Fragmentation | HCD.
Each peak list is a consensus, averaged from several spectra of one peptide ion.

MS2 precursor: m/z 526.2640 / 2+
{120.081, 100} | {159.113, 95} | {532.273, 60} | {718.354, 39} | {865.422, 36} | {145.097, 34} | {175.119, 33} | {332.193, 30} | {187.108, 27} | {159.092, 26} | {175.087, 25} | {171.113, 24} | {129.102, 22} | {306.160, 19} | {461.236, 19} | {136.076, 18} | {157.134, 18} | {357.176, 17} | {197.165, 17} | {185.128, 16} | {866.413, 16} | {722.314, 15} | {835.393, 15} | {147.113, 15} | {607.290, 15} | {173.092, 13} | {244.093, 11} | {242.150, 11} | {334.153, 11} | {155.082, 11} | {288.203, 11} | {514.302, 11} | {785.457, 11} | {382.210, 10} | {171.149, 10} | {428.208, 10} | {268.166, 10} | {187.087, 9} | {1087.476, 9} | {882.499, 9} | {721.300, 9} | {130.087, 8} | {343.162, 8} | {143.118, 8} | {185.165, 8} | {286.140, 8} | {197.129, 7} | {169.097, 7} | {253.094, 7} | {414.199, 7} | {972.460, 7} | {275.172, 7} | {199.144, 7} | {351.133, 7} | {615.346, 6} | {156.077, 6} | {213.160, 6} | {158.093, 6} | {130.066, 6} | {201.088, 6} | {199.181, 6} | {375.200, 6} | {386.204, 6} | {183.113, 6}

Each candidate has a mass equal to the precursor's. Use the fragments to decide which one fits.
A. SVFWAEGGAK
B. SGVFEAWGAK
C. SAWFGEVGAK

A fits best.

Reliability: 99%
Peak assignments:
120.081 imm F
129.102 y1-H2O
130.087 y1-NH3
147.113 y1
159.092 imm W
159.113 a2
169.097 b2-H2O
173.092 internal AE-CO
187.108 b2
201.088 internal AE
244.093 internal EGG
275.172 y3
306.160 internal FW-CO
332.193 y4
334.153 internal FW
461.236 y5
532.273 y6
718.354 y7
865.422 y8
866.413 y8 iso1